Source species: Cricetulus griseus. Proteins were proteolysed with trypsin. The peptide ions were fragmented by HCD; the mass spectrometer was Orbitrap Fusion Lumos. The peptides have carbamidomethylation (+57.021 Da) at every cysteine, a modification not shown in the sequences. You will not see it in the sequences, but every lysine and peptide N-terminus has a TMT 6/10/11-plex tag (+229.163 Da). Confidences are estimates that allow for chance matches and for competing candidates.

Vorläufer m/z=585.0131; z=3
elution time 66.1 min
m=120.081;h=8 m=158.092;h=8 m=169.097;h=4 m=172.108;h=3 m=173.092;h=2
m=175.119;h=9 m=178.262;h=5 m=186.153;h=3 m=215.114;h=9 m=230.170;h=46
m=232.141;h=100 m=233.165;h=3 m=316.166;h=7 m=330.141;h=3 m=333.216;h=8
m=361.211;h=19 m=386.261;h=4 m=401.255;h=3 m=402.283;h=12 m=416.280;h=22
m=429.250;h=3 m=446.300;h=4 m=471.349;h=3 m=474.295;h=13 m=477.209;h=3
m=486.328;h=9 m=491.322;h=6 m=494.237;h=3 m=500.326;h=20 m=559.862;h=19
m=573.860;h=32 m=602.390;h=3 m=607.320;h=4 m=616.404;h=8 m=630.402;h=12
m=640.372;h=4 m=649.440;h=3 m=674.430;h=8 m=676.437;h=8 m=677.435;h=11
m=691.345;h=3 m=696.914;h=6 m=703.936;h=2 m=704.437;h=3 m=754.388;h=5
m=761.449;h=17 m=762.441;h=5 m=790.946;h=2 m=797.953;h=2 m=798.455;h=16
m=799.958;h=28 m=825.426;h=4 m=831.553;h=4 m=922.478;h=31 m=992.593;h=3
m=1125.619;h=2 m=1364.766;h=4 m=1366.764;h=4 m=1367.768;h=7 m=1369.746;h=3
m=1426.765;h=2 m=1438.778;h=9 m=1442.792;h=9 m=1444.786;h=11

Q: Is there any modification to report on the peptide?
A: No, nothing to report.

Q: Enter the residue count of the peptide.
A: Its length is 11 residues.

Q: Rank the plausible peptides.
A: MLKPAFIFDGR
Match confidence: 99%

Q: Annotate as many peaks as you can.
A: 175.119 y1, 232.141 y2, 494.237 y4, 607.320 y5, 754.388 y6, 825.426 y7, 922.478 y8, 640.372 y9^2, 696.914 y10^2, 361.211 b1, 474.295 b2, 831.553 b3, 416.280 b3^2, 500.326 b5^2, 573.860 b6^2, 630.402 b7^2, 703.936 b8^2, 761.449 b9^2, 158.092 y1-NH3, 215.114 y2-NH3, 330.141 y3-NH3, 477.209 y4-NH3, 491.322 b5-H2O^2, 333.216 a1, 446.300 a2, 169.097 internal PA, 316.166 internal PAF, 429.250 internal PAFI, 471.349 internal LK, 691.345 internal PAFIFD, 120.081 imm. F, 230.170 cleaved tag, 704.437 b8^2+i

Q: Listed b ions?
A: b1, b2, b3, b5, b6, b7, b8 and b9.

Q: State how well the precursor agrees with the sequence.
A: The theoretical m/z is 585.0127, which gives an error of +0.7 ppm.

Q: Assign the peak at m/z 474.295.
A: That's b2 at m/z 474.295, in other words the first 2 residues (ML), charge 1+.

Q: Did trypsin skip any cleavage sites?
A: Zero.